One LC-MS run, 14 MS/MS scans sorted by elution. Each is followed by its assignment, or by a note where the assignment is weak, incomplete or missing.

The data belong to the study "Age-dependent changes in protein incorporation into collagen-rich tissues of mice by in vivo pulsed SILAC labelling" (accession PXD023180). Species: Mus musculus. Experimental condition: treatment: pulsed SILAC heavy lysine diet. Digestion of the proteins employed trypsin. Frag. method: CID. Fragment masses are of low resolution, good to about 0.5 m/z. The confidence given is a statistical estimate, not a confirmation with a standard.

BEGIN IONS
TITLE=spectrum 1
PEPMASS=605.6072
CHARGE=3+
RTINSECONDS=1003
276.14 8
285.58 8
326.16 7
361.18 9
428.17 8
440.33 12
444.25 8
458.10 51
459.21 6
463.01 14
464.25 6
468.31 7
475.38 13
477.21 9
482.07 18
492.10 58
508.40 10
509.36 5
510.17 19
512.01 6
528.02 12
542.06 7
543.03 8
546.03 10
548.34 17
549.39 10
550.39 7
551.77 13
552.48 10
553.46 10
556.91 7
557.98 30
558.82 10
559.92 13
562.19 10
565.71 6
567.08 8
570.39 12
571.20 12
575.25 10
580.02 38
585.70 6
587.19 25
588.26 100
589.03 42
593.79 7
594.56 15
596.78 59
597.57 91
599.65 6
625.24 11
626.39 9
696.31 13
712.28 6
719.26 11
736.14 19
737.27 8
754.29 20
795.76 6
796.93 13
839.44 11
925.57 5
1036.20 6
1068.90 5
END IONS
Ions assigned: no ion series assigned
Leading candidate: unidentified

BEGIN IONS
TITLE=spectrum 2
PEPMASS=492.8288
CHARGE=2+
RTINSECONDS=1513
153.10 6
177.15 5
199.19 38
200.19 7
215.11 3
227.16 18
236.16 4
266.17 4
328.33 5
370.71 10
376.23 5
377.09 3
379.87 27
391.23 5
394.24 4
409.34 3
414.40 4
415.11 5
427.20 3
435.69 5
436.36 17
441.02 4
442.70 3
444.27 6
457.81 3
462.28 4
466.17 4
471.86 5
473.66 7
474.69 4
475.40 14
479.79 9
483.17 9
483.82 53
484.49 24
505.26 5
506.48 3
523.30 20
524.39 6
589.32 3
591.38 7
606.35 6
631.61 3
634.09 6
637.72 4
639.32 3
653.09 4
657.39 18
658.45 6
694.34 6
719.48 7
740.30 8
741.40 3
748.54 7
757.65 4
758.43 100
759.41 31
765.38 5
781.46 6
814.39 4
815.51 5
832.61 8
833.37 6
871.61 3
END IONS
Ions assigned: 153.10 y1 | 199.19 a2 | 227.16 b2 | 266.17 y2 | 328.33 b3 | 370.71 y6-H2O++ | 376.23 y3-H2O | 379.87 y6++ | 394.24 y3 | 436.36 y7++ | 444.27 b4-H2O | 462.28 b4 | 483.82 precursor-H2O++ | 505.26 y4-H2O | 523.30 y4 | 524.39 y4 iso1 | 591.38 b5 | 639.32 y5-H2O | 657.39 y5 | 658.45 y5 iso1 | 719.48 b6 | 758.43 y6 | 759.41 y6 iso1 | 815.51 b7-NH3 | 832.61 b7 | 871.61 y7
Leading candidate: LLTK(+6.02)EQLK(+6.02) (0.99)
Elemental formula: C32[13C]12H81N11O13; Species: Mus musculus

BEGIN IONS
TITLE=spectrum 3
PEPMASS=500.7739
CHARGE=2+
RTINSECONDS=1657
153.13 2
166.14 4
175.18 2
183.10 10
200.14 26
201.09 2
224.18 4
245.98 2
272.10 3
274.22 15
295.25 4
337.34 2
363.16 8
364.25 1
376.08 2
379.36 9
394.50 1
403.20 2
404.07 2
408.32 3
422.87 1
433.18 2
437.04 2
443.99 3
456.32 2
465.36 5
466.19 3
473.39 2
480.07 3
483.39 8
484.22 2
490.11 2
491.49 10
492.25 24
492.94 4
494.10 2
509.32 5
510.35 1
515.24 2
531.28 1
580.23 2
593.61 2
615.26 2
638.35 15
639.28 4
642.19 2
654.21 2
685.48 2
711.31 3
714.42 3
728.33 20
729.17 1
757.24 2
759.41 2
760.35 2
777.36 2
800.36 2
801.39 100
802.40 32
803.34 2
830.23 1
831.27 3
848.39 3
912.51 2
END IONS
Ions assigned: 153.13 y1 | 183.10 b2-NH3 | 200.14 b2 | 224.18 y2 | 295.25 y3 | 363.16 b3 | 364.25 b3 iso1 | 408.32 y4 | 465.36 y8++ | 509.32 y5 | 510.35 y5 iso1 | 638.35 y6 | 639.28 y6 iso1 | 801.39 y7 | 802.40 y7 iso1 | 848.39 b8
Leading candidate: AQYETIAAK(+6.02) (0.99)
Elemental formula: C38[13C]6H71N11O15; Species: Mus musculus

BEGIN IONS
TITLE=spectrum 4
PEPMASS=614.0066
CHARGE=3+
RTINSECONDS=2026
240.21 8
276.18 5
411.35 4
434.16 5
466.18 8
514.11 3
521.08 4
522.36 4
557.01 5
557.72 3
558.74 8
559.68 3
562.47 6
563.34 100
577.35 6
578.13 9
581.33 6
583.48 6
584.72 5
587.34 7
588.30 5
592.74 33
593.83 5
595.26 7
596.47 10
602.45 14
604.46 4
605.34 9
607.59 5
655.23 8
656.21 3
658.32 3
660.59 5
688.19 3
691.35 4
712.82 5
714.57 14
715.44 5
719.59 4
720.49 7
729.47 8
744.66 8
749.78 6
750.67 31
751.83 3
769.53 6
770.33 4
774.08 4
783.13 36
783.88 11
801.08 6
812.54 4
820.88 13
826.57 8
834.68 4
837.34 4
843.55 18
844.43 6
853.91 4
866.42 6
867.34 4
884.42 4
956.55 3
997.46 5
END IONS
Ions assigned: 240.21 y2 | 466.18 y4 | 563.34 b14+++ | 577.35 y5-H2O | 595.26 y5 | 655.23 b5 | 656.21 b5 iso1 | 714.57 y12++ | 729.47 y6 | 744.66 b12++ | 783.13 y13++ | 843.55 y7 | 884.42 b7 | 956.55 y8 | 997.46 b8
Leading candidate: M(+15.99)QHLEQTLNK(+6.02)ELISK(+6.02) (0.98)
Elemental formula: C66[13C]12H134N22O26S

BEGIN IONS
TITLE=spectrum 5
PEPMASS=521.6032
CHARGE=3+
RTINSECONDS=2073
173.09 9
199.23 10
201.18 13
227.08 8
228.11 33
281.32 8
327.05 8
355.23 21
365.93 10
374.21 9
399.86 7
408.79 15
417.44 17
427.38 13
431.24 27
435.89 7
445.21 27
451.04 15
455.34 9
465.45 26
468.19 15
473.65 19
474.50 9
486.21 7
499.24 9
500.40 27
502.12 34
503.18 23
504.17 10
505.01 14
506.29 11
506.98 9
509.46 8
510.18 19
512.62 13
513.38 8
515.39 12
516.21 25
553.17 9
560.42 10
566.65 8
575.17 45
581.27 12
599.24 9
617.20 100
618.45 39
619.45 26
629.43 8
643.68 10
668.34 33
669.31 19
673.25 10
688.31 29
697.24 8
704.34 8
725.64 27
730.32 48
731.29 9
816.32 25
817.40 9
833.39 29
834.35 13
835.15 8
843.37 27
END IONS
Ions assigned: 228.11 b2 | 365.93 y6++ | 417.44 b7++ | 431.24 y3 | 473.65 b8++ | 502.12 y4 | 575.17 b5 | 599.24 y5-H2O | 617.20 y5 | 668.34 y11++ | 704.34 b6 | 730.32 y6 | 731.29 y6 iso1 | 833.39 b7 | 834.35 b7 iso1
Leading candidate: LNVK(+6.02)NEELDAMM(+15.99)K(+6.02) (0.50); or LNVK(+6.02)NEELDAM(+15.99)MK(+6.02) (0.50)
Too few site-determining ions to place the modification firmly.

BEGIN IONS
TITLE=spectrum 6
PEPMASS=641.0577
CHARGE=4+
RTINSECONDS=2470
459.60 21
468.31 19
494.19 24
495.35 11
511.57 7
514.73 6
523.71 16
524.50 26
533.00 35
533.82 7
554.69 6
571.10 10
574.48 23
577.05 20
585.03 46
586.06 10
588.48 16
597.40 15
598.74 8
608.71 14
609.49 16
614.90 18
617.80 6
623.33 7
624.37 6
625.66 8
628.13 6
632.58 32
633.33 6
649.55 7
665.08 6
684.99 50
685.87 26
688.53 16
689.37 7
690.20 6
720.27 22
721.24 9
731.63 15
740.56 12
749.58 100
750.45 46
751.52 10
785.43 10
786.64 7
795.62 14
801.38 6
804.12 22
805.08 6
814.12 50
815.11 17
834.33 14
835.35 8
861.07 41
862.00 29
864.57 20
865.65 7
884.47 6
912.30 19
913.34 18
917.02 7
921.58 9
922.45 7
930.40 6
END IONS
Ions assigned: 468.31 b8++ | 494.19 b4 | 533.00 b9++ | 585.03 y10++ | 597.40 b10++ | 632.58 b11++ | 649.55 y11++ | 684.99 y12++ | 720.27 b6 | 721.24 b6 iso1 | 749.58 y13++ | 785.43 y7 | 814.12 y14++ | 834.33 b7 | 835.35 b7 iso1 | 864.57 y15++ | 884.47 y8 | 921.58 y16++
Leading candidate: K(+6.02)PFDPENTEEAEFHVDESTTVK(+6.02) (0.99)
Elemental formula: C99[13C]12H165N27O42

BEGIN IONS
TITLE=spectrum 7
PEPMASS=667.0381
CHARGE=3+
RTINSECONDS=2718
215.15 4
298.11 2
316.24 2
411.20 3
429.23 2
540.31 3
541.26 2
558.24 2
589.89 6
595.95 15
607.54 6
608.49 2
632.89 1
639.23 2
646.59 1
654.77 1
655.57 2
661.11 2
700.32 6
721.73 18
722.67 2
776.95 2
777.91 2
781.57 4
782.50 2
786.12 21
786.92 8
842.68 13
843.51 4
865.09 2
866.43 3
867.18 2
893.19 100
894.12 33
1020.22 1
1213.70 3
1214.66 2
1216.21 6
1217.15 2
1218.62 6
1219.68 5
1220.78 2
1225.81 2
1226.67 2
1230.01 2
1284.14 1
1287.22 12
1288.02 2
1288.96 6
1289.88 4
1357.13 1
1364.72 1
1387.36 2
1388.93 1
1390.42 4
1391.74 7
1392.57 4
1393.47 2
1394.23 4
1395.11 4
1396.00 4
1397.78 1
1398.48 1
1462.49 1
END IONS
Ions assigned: 215.15 b2 | 316.24 b3 | 411.20 b4-H2O | 540.31 b5-H2O | 558.24 b5 | 595.95 y16+++ | 607.54 y11++ | 700.32 y6 | 721.73 y13++ | 776.95 y14-H2O++ | 786.12 y14++ | 842.68 y15++ | 893.19 y16++ | 1213.70 y11 | 1214.66 y11 iso1
Leading candidate: TITLEVEPSDTIENVK(+6.02)AK(+6.02) (0.90)
Elemental formula: C74[13C]12H147N21O32

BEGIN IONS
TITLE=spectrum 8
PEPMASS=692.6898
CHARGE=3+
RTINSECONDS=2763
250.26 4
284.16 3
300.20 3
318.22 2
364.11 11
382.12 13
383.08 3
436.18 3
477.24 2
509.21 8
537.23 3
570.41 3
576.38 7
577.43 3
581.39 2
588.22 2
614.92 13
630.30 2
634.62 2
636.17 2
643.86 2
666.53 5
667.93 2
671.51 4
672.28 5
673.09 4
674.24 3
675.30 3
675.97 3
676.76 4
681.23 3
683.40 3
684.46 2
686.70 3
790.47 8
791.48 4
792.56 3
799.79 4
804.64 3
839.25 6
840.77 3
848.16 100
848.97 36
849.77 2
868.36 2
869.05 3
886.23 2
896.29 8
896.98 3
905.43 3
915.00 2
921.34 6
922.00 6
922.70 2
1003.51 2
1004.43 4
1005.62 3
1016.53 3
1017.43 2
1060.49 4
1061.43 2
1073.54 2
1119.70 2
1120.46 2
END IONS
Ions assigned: 250.26 y2 | 364.11 b3-H2O | 382.12 b3 | 383.08 b3 iso1 | 477.24 y4 | 509.21 y9++ | 576.38 y5 | 577.43 y5 iso1 | 614.92 y17+++ | 630.30 y12++ | 683.40 b6 | 790.47 y7 | 791.48 y7 iso1 | 848.16 y16++ | 1003.51 b9 | 1016.53 y9 | 1017.43 y9 iso1 | 1060.49 b10 | 1061.43 b10 iso1 | 1073.54 y10
Leading candidate: FSM(+15.99)PGFK(+6.02)GEGPEVDVNLPK(+6.02) (0.98)
Elemental formula: C81[13C]12H142N22O29S; Species: Mus musculus

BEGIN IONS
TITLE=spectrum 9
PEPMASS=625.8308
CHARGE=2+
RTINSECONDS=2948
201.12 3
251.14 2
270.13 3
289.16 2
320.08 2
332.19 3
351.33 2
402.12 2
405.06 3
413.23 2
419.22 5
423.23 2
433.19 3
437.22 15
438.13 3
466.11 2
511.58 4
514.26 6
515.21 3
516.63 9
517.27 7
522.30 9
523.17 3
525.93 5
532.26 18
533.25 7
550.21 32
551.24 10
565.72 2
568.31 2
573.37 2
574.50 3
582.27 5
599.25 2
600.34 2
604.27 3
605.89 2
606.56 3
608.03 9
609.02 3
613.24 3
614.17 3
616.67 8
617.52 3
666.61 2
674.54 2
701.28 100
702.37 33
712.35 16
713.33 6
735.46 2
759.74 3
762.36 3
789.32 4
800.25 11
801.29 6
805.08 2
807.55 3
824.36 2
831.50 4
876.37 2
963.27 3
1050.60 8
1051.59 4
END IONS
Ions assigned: 201.12 b2 | 270.13 b3-H2O | 289.16 y2 | 402.12 y3 | 423.23 a4 | 433.19 b4-H2O | 516.63 y8-H2O++ | 522.30 a5 | 532.26 b5-H2O | 533.25 b5-H2O iso1 | 550.21 b5 | 551.24 b5 iso1 | 604.27 y4 | 701.28 y5 | 702.37 y5 iso1 | 800.25 y6 | 801.29 y6 iso1 | 1050.60 y8 | 1051.59 y8 iso1
Leading candidate: ISSYVPW(+15.99)INR (0.55); or ISSYVP(+15.99)WINR (0.20)
Too few site-determining ions to place the modification firmly.

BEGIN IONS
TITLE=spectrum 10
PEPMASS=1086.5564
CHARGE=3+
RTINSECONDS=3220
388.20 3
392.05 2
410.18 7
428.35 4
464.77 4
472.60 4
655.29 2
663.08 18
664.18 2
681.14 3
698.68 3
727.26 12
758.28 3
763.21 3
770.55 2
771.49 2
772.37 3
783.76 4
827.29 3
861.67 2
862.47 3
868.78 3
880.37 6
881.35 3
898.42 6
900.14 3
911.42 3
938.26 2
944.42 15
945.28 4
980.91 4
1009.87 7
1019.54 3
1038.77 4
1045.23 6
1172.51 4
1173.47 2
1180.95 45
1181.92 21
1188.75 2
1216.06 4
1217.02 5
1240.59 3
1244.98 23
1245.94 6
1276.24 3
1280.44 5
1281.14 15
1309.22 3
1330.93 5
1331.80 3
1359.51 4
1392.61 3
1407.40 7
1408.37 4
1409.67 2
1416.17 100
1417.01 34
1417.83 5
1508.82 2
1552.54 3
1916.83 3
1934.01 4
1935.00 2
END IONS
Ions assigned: 410.18 b5-H2O | 428.35 b5 | 464.77 y9++ | 663.08 y13++ | 698.68 y14++ | 727.26 y15++ | 758.28 y7 | 770.55 b9 | 827.29 b10 | 868.78 y18++ | 880.37 b11-H2O | 881.35 b11-H2O iso1 | 898.42 b11 | 944.42 y31+++ | 1009.87 y21++ | 1045.23 y22++ | 1180.95 y25++ | 1240.59 b15 | 1244.98 y27++ | 1280.44 y28++ | 1330.93 y29++ | 1359.51 y30++ | 1416.17 y31++ | 1508.82 y33++ | 1552.54 y34++ | 1934.01 b23 | 1935.00 b23 iso1
Leading candidate: GPSGEP(+15.99)GTAGAP(+15.99)GTAGPQGLLGAP(+15.99)GILGLPGSRGER (0.60); or GPSGEP(+15.99)GTAGAP(+15.99)GTAGPQGLLGAPGILGLP(+15.99)GSRGER (0.15)
Too few site-determining ions to place the modification firmly.

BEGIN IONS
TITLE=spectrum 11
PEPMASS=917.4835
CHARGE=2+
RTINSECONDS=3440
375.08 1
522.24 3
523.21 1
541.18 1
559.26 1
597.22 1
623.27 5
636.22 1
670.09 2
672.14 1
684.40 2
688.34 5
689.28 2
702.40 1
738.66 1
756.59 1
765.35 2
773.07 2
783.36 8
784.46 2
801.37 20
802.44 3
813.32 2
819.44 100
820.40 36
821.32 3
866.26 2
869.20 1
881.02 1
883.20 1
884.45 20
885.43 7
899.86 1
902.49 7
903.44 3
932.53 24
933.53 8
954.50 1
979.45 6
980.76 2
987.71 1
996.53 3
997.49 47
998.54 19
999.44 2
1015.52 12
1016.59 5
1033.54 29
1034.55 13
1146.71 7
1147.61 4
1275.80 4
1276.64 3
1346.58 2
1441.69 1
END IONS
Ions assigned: 522.24 y4 | 523.21 y4 iso1 | 559.26 b6 | 623.27 y5 | 688.34 b7 | 689.28 b7 iso1 | 783.36 b8-H2O | 801.37 b8 | 819.44 y7 | 820.40 y7 iso1 | 884.45 b9-H2O | 902.49 b9 | 903.44 b9 iso1 | 932.53 y8 | 933.53 y8 iso1 | 997.49 b10-H2O | 1015.52 b10 | 1033.54 y9 | 1034.55 y9 iso1 | 1146.71 y10 | 1147.61 y10 iso1 | 1275.80 y11 | 1276.64 y11 iso1
Leading candidate: AVTQ(+0.98)SAEITIPVTFEAR (0.95)
Elemental formula: C81H132N20O28; Species: Mus musculus

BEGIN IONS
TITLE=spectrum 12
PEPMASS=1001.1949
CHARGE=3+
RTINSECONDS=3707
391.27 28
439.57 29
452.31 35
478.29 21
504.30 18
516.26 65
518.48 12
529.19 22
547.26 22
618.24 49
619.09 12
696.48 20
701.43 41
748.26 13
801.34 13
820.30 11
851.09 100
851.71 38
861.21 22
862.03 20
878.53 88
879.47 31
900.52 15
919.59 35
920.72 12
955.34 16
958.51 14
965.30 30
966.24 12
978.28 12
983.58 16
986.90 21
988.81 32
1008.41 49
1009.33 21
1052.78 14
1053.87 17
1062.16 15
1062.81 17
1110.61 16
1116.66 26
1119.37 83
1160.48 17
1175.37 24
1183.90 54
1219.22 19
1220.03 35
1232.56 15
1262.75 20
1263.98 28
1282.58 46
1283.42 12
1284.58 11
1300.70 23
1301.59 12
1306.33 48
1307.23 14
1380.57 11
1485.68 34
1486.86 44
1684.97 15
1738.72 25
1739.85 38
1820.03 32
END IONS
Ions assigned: 391.27 b3 | 478.29 b4 | 547.26 b5-H2O | 618.24 b6-H2O | 619.09 b6-H2O iso1 | 696.48 y12++ | 851.09 y15++ | 878.53 y8 | 900.52 y16++ | 1008.41 b9 | 1009.33 b9 iso1 | 1062.16 y19++ | 1062.81 b19++ | 1119.37 y20++ | 1183.90 y21++ | 1219.22 y22++ | 1262.75 y23++ | 1306.33 y24++
Leading candidate: (+43.01)-SLFSSAENEPPVPLVGNWRPPQPVKGR (0.40)

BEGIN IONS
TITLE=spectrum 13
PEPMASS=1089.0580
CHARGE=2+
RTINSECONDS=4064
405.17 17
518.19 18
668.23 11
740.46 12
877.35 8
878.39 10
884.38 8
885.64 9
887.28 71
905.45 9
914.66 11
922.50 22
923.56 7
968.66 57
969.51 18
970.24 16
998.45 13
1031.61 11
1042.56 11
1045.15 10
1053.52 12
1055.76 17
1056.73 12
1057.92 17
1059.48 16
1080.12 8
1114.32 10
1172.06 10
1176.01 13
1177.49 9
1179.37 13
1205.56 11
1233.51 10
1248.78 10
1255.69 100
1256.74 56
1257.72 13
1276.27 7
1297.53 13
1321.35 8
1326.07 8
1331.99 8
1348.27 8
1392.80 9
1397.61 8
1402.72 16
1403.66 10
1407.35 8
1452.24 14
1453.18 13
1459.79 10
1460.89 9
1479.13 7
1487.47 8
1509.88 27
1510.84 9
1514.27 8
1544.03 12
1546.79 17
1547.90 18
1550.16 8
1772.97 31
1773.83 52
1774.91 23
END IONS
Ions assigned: 405.17 b3 | 887.28 y16++ | 905.45 b8-NH3 | 914.66 y8 | 922.50 b8 | 923.56 b8 iso1 | 968.66 y17++ | 1080.12 precursor-H2O++ | 1255.69 y11 | 1256.74 y11 iso1 | 1402.72 y12 | 1403.66 y12 iso1 | 1459.79 y13 | 1460.89 y13 iso1 | 1546.79 y14 | 1547.90 y14 iso1 | 1772.97 y16
Leading candidate: QLYPESGFPEDFSILTTVK(+6.02) (0.90)
Elemental formula: C95[13C]6H151N21O32; Species: Mus musculus

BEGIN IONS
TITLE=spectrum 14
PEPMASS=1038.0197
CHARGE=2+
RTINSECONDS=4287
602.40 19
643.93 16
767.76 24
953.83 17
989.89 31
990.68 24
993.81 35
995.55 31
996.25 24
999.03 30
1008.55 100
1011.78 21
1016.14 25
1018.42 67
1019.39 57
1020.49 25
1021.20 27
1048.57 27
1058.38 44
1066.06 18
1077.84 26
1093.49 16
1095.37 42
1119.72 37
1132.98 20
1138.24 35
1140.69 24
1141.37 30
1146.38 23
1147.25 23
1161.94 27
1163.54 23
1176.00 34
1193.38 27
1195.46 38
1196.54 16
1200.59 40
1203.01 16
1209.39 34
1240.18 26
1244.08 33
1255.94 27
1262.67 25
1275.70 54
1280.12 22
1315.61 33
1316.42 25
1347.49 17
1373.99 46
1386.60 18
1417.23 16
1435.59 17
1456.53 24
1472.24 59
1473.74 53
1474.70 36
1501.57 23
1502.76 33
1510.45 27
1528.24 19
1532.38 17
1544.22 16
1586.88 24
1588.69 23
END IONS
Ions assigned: 602.40 b5 | 1058.38 b9 | 1315.61 b12-H2O | 1316.42 b12-H2O iso1 | 1473.74 y14 | 1474.70 y14 iso1 | 1586.88 y15 | 1588.69 b15
Leading candidate: DM(+15.99)IILPEMVGSMVGVYNGK(+6.02) (0.30)